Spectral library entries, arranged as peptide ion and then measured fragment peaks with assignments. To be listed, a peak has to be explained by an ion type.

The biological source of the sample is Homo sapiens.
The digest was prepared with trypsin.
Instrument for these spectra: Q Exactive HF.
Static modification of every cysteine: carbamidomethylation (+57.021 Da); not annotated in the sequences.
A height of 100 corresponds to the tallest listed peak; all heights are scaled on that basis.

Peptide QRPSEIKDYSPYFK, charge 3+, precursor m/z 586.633
129.1022 100 y1-H2O
130.0863 29 y1-NH3
136.0757 19 imm. Y
147.1127 37 y1
233.1281 10 internal PY-CO
251.1020 6 internal YS
261.1234 9 internal PY
268.1403 11 b2-NH3
276.1714 4 y2-H2O
285.1666 13 b2
294.1809 23 y2
469.2486 8 b4
477.7524 7 b8^2
524.2601 6 y8^2
554.2963 27 y4
570.2994 14 a5
580.2832 6 b5-H2O
581.2690 8 b5-NH3
598.2938 76 b5
602.8049 5 b10^2
641.3289 13 y5
693.3674 5 b6-H2O
694.3507 6 b6-NH3
711.3772 38 b6
804.3891 17 y6
839.4767 5 b7
919.4175 43 y7
954.5027 4 b8
1047.5111 10 y8
Posterior probability: 99%

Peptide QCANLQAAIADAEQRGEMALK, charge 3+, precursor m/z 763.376
186.0873 19 internal AN
260.1970 45 y2
271.0864 17 b2-H2O
272.0696 95 b2-NH3
289.0964 41 b2
299.1709 13 internal ANL
331.2344 22 y3
343.1072 49 b3-NH3
360.1319 19 b3
456.1638 18 b4-H2O
457.1494 74 b4-NH3
462.2733 29 y4
566.7922 32 y10^2
569.2520 13 b5-H2O
570.2330 100 b5-NH3
624.3084 15 y11^2
659.8211 28 y12^2
697.3088 16 b6-H2O
716.3641 31 y13^2
751.8837 51 y14^2
757.3721 68 precursor-H2O^3
768.3463 15 b7-H2O
769.3315 23 b7-NH3
787.4026 96 y15^2
839.3759 29 b8-H2O
842.4258 20 y16-H2O^2
842.9214 45 y16-NH3^2
851.4307 67 y16^2
904.9167 17 b17-H2O^2
907.9717 29 y17^2
908.4805 37 y17^2 iso1
932.4913 17 y8
964.9968 23 y18^2
970.4420 19 b18-H2O^2
1000.5157 41 y19^2
1005.9550 29 b19-H2O^2
1062.5079 21 b20-H2O^2
1132.5780 39 y10
1247.6057 31 y11
1318.6384 56 y12
1431.7194 17 y13
1502.7625 20 y14
1573.7959 16 y15
Posterior probability: 99%